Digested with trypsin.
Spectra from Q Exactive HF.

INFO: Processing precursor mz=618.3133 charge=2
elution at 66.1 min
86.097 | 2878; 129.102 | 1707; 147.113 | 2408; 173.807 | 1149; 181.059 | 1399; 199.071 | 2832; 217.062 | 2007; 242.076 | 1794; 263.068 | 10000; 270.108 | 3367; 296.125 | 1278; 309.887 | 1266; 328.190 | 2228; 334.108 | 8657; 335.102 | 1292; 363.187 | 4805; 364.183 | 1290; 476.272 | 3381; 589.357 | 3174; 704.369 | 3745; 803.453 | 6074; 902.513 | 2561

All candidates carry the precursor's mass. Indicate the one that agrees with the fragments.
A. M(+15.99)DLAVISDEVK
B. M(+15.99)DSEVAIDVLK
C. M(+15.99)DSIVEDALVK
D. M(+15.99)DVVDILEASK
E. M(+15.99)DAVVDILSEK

E, namely M(+15.99)DAVVDILSEK.

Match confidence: 99%
Peak labels: 147.113: y1, 363.187: y3, 476.272: y4, 589.357: y5, 704.369: y6, 803.453: y7, 902.513: y8, 263.068: b2, 334.108: b3, 129.102: y1-H2O, 199.071: b2-CH4SO, 270.108: b3-CH4SO, 86.097: imm(L/I)